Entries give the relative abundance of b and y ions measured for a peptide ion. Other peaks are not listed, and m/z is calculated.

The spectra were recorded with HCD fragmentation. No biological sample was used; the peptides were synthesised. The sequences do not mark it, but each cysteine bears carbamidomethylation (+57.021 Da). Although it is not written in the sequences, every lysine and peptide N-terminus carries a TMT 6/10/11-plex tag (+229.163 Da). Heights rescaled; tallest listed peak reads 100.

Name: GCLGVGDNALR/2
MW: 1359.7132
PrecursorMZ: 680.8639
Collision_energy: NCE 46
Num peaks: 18
175.119 100 y(1)
287.192 25 b(1)
288.203 10 y(2)
359.240 11 y(3)
447.222 62 b(2)
473.283 62 y(4)
560.306 26 b(3)
588.310 3 y(5)
617.328 93 b(4)
645.331 5 y(6)
716.396 17 b(5)
744.400 2 y(7)
773.418 8 b(6)
801.421 7 y(8)
888.445 30 b(7)
914.505 4 y(9)
1002.488 12 b(8)
1074.536 2 y(10)

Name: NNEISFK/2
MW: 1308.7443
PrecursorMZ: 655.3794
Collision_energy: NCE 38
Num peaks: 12
344.213 45 b(1)
376.276 69 y(1)
458.256 27 b(2)
523.344 33 y(2)
587.299 100 b(3)
610.376 83 y(3)
700.383 46 b(4)
723.460 36 y(4)
787.415 30 b(5)
852.503 11 y(5)
934.483 10 b(6)
966.546 15 y(6)

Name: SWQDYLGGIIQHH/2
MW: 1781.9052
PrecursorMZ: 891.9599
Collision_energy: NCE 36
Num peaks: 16
156.077 100 y(1)
293.136 22 y(2)
317.202 22 b(1)
421.194 7 y(3)
503.282 15 b(2)
631.340 19 b(3)
704.384 2 y(6)
746.367 82 b(4)
761.405 5 y(7)
909.430 47 b(5)
1022.514 33 b(6)
1079.536 18 b(7)
1136.557 90 b(8)
1249.641 48 b(9)
1362.725 22 b(10)
1490.784 13 b(11)

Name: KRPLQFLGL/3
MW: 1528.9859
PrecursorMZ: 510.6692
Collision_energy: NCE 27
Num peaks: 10
132.102 21 y(1)
189.123 47 y(2)
302.207 7 y(3)
372.268 4 b(2)++
449.276 2 y(4)
477.337 2 b(4)++
541.366 16 b(5)++
614.900 53 b(6)++
671.442 100 b(7)++
699.953 63 b(8)++

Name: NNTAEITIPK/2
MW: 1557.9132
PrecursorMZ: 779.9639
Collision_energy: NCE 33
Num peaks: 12
344.213 5 b(1)
376.276 15 y(1)
458.256 8 b(2)
473.328 100 y(2)
559.304 8 b(3)
586.413 5 y(3)
630.341 10 b(4)
687.460 12 y(4)
759.383 24 b(5)
872.468 17 b(6)
973.515 16 b(7)
1086.599 19 b(8)

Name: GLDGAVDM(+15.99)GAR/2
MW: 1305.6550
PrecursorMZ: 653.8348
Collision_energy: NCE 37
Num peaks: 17
175.119 44 y(1)
246.156 4 y(2)
287.192 17 b(1)
303.178 13 y(3)
400.276 13 b(2)
450.213 27 y(4)
515.303 85 b(3)
572.324 12 b(4)
643.361 46 b(5)
742.430 26 b(6)
792.367 13 y(8)
857.457 100 b(7)
907.394 2 y(9)
1004.492 1 b(8)
1020.478 1 y(10)
1061.513 2 b(9)
1132.551 2 b(10)

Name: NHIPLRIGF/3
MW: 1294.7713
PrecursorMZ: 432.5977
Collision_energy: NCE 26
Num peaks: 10
241.140 13 b(2)++
297.682 4 b(3)++
344.213 5 b(1)
351.719 16 y(6)++
481.272 79 b(2)
492.293 2 y(4)
594.356 7 b(3)
605.377 5 y(5)
702.430 100 y(6)
815.514 1 y(7)

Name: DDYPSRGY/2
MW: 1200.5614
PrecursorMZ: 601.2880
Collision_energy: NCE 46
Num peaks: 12
182.081 9 y(1)
239.103 4 y(2)
345.197 16 b(1)
395.204 3 y(3)
460.224 100 b(2)
482.236 3 y(4)
579.289 31 y(5)
623.287 35 b(3)
720.340 3 b(4)
742.352 32 y(6)
807.372 3 b(5)
857.379 6 y(7)

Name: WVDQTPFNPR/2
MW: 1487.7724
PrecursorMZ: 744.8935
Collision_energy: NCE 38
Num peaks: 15
175.119 16 y(1)
272.172 52 y(2)
386.215 7 y(3)
416.250 63 b(1)
515.318 25 b(2)
533.283 1 y(4)
630.336 100 y(5)
731.383 10 y(6)
758.403 28 b(4)
859.442 90 y(7)
956.504 2 b(6)
974.469 16 y(8)
1073.537 16 y(9)
1103.572 4 b(7)
1217.615 4 b(8)